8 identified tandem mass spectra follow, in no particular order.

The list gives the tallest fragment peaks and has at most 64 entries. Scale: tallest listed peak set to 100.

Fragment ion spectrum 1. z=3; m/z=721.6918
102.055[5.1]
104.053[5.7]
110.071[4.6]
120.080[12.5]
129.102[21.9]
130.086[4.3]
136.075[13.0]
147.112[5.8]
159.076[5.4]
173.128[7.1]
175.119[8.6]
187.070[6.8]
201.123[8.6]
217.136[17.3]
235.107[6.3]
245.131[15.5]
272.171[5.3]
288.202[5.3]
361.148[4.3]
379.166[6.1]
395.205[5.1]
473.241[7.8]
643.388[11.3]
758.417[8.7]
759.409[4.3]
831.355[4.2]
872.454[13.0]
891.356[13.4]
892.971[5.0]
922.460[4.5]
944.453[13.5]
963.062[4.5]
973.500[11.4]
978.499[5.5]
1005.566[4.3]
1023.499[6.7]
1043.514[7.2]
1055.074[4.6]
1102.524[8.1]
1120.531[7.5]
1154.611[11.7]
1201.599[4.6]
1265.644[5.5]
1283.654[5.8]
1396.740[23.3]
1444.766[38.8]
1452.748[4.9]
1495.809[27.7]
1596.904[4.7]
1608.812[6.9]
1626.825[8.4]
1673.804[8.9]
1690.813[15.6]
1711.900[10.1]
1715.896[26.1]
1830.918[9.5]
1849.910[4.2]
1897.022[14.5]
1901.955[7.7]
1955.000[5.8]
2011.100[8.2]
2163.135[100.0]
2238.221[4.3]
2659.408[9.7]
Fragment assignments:
- y1 +R, 175.119
- y2 +L, 288.202
- y6, 643.388
- y7 +D, 758.417
- y8 +N, 872.454
- y9 +T, 973.500
- y10 +M[Oxidation], 1120.531
- y16, 1690.813
- b2 +ML, 245.131
- b4 +LD, 473.241
- b9, 944.453
- b10 +V, 1043.514
- y10-H2O, 1102.524
- y11-H2O, 1201.599
- y16-CH4SO, 1626.825
- y16-NH3, 1673.804
- a2, 217.136
- imm(M), 104.053
Proposed peptide: MLLDPM[Oxidation]GGIVM[Oxidation]TNDGNAILR
Confidence: 99%

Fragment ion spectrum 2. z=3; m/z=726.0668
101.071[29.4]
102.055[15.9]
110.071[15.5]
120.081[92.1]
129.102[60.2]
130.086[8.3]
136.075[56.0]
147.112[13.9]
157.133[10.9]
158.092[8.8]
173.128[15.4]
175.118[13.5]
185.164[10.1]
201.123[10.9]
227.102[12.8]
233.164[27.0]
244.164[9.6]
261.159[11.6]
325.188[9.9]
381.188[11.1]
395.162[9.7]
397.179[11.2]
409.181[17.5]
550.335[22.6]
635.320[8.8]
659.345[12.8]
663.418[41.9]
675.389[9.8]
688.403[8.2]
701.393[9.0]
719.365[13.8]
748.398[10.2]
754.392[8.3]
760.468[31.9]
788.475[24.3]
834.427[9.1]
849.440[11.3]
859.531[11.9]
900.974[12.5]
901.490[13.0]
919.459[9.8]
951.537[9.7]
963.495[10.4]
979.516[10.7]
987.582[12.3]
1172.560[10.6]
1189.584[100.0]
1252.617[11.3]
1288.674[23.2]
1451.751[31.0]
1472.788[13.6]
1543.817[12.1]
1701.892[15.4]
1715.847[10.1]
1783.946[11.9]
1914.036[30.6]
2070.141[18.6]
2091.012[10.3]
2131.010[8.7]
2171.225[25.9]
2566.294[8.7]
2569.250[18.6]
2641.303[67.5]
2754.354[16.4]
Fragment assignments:
- y6, 635.320
- y7 +L, 748.398
- y8 +T, 849.440
- y9 +N, 963.495
- y11 +PE, 1189.584
- b2 +IS, 201.123
- b5 +HLV, 550.335
- b6 +L, 663.418
- b7 +P, 760.468
- b8 +V, 859.531
- b9 +Q, 987.582
- y11-NH3, 1172.560
- y18-H2O²⁺, 979.516
- a2, 173.128
- internal-PVQ, 325.188
- imm(Q), 101.071
- imm(E), 102.055
- imm(H), 110.071
Proposed peptide: ISHLVLPVQPENTLKAGSC[Carbamidomethyl]L
Confidence: 99%
From protein: Torsin-1A-interacting protein 1 (Tor1aip1, Q921T2); Species: Mus musculus

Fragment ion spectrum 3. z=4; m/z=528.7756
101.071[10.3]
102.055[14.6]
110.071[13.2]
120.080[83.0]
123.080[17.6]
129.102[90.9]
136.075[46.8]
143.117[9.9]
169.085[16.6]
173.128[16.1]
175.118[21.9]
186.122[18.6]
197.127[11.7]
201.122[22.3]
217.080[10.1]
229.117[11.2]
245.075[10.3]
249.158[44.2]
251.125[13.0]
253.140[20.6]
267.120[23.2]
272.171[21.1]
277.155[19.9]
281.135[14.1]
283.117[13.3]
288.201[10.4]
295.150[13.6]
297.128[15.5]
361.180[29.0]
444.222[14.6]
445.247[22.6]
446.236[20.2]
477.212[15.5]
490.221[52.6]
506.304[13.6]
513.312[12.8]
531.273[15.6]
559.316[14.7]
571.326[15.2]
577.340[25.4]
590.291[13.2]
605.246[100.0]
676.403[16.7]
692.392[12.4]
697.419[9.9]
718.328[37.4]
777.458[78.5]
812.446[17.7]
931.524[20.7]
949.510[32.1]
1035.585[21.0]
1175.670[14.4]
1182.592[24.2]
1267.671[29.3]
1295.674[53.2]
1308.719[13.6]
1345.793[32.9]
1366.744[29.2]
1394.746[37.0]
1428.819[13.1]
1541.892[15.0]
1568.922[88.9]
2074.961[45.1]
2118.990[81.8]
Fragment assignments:
- y1 +R, 175.118
- y3 +AD, 361.180
- y4 +E, 490.221
- y5 +D, 605.246
- y6 +L, 718.328
- b2 +GK, 186.122
- b10, 1182.592
- b11 +L, 1295.674
- b12 +V, 1394.746
- a11, 1267.671
- a12, 1366.744
- imm(E), 102.055
- imm(F), 120.080
- imm(Y), 136.075
Proposed peptide: GKIGLDFC[Carbamidomethyl]KYLVLDEADR
Confidence: 90%

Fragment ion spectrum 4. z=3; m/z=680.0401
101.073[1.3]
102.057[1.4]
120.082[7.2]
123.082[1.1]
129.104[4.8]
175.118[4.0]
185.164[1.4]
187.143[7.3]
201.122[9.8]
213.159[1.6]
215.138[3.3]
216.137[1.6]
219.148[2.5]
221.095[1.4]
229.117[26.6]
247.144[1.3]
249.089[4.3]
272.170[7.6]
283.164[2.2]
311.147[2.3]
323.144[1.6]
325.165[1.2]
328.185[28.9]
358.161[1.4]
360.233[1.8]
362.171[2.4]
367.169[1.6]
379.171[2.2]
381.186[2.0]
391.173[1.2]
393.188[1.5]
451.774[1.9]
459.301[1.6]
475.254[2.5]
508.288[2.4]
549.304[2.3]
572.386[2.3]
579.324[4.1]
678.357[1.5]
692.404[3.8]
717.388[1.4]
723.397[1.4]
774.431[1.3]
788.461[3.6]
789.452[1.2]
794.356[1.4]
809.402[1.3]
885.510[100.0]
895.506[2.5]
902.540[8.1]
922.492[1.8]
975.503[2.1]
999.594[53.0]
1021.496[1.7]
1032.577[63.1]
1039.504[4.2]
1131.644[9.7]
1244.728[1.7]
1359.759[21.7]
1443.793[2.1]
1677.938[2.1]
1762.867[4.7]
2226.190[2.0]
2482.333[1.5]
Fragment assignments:
- y1 +R, 175.118
- y4 +SFV, 508.288
- y5 +A, 579.324
- y6 +I, 692.404
- y8 +PL, 902.540
- y8²⁺, 451.774
- y9 +P, 999.594
- y16²⁺, 895.506
- b2 +M[Oxidation]T, 249.089
- b3 +L, 362.171
- b9, 1039.504
- y7-NH3, 788.461
- y8-NH3, 885.510
- b9-CH4SO, 975.503
- b9-H2O, 1021.496
- a2, 221.095
- internal-TL-CO, 187.143
- internal-TL, 215.138
- internal-FV-CO, 219.148
- internal-FV, 247.144
- imm(F), 120.082
Proposed peptide: M[Oxidation]TLESFSKVPPLIASFVR
Confidence: 90%
From protein: Glutathione S-transferase omega-1 (Gsto1, O09131); Species: Mus musculus

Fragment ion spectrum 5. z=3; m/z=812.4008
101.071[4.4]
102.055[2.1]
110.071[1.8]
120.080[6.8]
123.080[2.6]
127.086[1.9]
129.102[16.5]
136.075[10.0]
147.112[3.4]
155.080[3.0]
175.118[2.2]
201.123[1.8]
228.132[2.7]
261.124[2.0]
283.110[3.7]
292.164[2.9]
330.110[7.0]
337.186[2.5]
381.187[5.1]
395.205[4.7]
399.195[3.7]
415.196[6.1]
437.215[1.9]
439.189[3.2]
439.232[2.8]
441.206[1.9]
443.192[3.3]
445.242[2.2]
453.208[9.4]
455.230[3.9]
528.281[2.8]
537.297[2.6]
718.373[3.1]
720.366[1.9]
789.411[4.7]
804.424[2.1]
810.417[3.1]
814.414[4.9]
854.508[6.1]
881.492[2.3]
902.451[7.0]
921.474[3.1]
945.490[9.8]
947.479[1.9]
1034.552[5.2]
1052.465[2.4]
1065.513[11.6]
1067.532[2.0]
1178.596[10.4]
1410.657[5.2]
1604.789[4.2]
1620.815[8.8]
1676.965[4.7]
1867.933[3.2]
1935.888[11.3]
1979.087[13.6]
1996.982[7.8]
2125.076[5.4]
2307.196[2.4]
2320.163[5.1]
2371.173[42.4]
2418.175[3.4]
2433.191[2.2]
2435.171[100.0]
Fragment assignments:
- y1 +R, 175.118
- y5, 718.373
- y6²⁺ +A, 395.205
- y8 +GV, 945.490
- y9²⁺ +K, 537.297
- y16, 1867.933
- y17 +E, 1996.982
- y18 +K, 2125.076
- b9, 1052.465
- y8-CH4SO, 881.492
- a2, 283.110
- precursor, 2435.171
- imm(E), 102.055
- imm(F), 120.080
- imm(Y), 136.075
Proposed peptide: M[Oxidation]YKEEGLNAFYKGVAPLWM[Oxidation]R
Confidence: 90%
From protein: Solute carrier family 25 member 3 (Slc25a3, Q8VEM8); Species: Mus musculus

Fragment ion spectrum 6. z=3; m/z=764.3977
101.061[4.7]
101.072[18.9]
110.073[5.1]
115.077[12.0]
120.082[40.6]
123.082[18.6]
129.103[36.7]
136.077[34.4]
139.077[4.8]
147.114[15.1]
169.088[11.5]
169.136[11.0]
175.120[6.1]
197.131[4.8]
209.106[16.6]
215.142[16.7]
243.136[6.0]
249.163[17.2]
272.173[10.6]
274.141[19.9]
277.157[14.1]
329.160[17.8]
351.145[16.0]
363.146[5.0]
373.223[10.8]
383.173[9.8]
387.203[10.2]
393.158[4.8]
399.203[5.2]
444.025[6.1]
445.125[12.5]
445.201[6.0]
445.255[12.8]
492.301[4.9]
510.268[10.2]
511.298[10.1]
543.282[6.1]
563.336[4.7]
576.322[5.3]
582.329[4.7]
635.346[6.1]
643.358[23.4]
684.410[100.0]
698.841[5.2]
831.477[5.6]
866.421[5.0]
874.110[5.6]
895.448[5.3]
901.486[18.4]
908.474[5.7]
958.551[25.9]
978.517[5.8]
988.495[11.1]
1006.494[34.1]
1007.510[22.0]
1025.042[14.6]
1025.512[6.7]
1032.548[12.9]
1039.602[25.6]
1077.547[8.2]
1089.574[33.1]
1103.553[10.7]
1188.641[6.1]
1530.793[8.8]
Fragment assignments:
- y1 +R, 175.120
- y2 +P, 272.173
- y3 +T, 373.223
- y6 +PTI, 684.410
- y7 +F, 831.477
- y10 +GGS, 1032.548
- y11 +G, 1089.574
- y12 +V, 1188.641
- y13²⁺ +P, 643.358
- y21²⁺, 1025.042
- b2 +EL, 243.136
- b10, 1006.494
- b11 +P, 1103.553
- y8-NH3, 901.486
- b10-H2O, 988.495
- b11-H2O²⁺, 543.282
- a2, 215.142
- internal-PV-CO, 169.136
- internal-PV, 197.131
- imm(F), 120.082
Proposed peptide: ELSFGRGSTAPVGGGSFPTITPR
Confidence: 90%
From protein: Protein disulfide-isomerase A6 (Pdia6, Q922R8); Species: Mus musculus

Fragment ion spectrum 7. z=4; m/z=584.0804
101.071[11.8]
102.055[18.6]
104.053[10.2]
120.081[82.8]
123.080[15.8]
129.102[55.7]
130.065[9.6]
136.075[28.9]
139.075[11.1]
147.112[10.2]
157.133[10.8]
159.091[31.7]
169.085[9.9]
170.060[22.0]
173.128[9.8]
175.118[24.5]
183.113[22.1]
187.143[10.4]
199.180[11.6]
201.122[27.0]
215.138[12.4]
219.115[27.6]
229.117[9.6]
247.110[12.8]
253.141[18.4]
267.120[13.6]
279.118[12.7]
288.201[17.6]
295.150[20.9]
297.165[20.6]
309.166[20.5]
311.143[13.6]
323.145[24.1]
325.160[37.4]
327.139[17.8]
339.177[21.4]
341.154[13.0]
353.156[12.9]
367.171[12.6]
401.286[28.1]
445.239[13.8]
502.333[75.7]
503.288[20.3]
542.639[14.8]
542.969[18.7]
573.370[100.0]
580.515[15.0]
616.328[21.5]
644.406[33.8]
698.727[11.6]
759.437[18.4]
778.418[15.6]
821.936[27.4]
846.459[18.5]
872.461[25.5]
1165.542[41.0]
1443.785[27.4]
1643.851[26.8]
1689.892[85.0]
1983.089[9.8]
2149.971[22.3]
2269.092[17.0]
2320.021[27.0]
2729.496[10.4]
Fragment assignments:
- y1 +R, 175.118
- y2 +L, 288.201
- y3 +I, 401.286
- y4 +T, 502.333
- y5 +A, 573.370
- y6 +A, 644.406
- y7 +D, 759.437
- b2 +M[Oxidation]V, 247.110
- b7, 872.461
- b14, 1689.892
- b2-CH4SO, 183.113
- b12-NH3, 1443.785
- a2, 219.115
- imm(E), 102.055
- imm(M), 104.053
- imm(F), 120.081
Proposed peptide: M[Oxidation]VINRLEKLFVTNDAATILR
Confidence: 90%

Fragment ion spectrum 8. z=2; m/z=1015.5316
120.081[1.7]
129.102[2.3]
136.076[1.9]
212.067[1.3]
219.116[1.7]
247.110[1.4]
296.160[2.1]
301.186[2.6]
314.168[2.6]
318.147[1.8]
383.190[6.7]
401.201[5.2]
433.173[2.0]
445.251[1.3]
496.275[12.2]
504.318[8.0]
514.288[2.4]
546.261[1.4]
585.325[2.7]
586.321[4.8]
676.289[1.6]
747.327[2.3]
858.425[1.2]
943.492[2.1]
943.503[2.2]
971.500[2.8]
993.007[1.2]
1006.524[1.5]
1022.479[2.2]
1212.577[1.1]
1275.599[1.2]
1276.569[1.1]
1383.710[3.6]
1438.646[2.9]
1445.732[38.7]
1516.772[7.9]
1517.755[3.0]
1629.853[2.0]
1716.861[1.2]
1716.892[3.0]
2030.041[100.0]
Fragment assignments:
- y6, 676.289
- y7 +A, 747.327
- y9 +FK, 1022.479
- y13, 1445.732
- y14 +A, 1516.772
- y15 +L, 1629.853
- y16 +S, 1716.892
- b3 +[Acetyl]-ASL, 314.168
- b4 +S, 401.201
- b5 +L, 514.288
- b6 +A, 585.325
- b3-H2O, 296.160
- b4-H2O, 383.190
- b5-H2O, 496.275
- precursor-H2O²⁺, 1006.524
- precursor, 2030.041
- imm(F), 120.081
Proposed peptide: [Acetyl]-ASLSLAPVNIFKAGADEER
Confidence: 90%

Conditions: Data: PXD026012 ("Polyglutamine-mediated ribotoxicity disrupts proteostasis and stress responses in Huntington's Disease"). The study covers Homo sapiens and Mus musculus. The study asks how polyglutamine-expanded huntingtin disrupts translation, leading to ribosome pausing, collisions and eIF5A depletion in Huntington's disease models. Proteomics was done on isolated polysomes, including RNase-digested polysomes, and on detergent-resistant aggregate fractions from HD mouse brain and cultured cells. The peptides come from proteins digested with trypsin. Multiply charged fragments may be listed at their singly charged m/z, since the data were charge-deconvoluted.